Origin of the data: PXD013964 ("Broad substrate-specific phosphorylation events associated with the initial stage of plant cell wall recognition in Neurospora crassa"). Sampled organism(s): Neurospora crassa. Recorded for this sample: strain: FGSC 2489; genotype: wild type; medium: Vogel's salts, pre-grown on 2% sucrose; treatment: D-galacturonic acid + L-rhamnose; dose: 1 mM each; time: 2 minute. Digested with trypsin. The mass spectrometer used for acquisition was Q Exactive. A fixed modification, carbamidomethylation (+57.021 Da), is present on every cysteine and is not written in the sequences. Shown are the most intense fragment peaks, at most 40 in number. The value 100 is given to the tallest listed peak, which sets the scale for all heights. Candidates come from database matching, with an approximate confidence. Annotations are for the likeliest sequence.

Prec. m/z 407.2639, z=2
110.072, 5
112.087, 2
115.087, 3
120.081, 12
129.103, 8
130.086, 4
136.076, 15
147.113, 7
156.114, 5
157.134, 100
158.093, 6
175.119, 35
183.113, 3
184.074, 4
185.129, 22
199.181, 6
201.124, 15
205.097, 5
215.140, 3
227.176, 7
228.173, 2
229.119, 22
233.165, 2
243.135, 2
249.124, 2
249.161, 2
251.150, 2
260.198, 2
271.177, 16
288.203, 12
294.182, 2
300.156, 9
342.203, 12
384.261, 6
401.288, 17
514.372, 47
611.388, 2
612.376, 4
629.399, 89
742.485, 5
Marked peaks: 175.119 [y1], 288.203 [y2], 401.288 [y3], 514.372 [y4], 629.399 [y5], 742.485 [y6], 185.129 [b2], 300.156 [b3], 158.093 [y1-NH3], 271.177 [y2-NH3], 384.261 [y3-NH3], 611.388 [y5-H2O], 612.376 [y5-NH3], 157.134 [a2], 199.181 [internal LL-CO], 201.124 [internal LD-CO], 227.176 [internal LL], 229.119 [internal LD], 342.203 [internal LDL], 112.087 [immonium R-NH3]
Top hit: ALDLLLR
Posterior probability: 95%
Competing matches: none in contention
Elemental formula: C37H68N10O10 | Intensity explained: 83% | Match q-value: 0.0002 | Measured neutral mass: 812.513 Da